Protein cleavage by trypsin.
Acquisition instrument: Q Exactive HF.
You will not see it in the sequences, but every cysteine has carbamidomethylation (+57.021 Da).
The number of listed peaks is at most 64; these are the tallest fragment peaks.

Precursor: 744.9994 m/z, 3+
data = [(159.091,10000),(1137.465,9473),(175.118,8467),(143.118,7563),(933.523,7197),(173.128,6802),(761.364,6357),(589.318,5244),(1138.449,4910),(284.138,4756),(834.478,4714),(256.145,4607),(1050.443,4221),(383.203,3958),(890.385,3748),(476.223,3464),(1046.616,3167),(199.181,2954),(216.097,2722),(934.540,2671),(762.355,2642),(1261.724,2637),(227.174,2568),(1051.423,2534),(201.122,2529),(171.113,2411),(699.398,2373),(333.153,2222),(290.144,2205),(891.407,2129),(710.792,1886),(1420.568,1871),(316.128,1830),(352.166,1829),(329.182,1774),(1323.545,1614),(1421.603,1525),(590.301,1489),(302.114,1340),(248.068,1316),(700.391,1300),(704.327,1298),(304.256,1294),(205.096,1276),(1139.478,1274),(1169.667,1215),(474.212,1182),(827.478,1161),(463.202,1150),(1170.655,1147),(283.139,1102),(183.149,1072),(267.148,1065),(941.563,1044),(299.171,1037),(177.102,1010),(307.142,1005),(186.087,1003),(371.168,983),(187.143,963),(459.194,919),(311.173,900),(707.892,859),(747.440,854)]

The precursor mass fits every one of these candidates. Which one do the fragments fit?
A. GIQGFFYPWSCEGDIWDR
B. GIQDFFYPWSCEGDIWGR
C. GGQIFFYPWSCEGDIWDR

A
A count of matched b and y ions gives 14 for A, 3 for B and 12 for C.

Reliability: very strong
Peak assignments:
175.118 → y1
290.144 → y2
476.223 → y3
589.318 → y4
704.327 → y5
761.364 → y6
890.385 → y7
1050.443 → y8
1137.465 → y9
1323.545 → y10
1420.568 → y11
710.792 → y11++
171.113 → b2
299.171 → b3
459.194 → y3-NH3
143.118 → a2
177.102 → int(GF-CO)
186.087 → int(QG)
205.096 → int(GF)
248.068 → int(SC)
256.145 → int(PW-CO)
284.138 → int(PW)
302.114 → int(WD)
333.153 → int(QGF)
352.166 → int(GFF)
371.168 → int(PWS)
159.091 → W immonium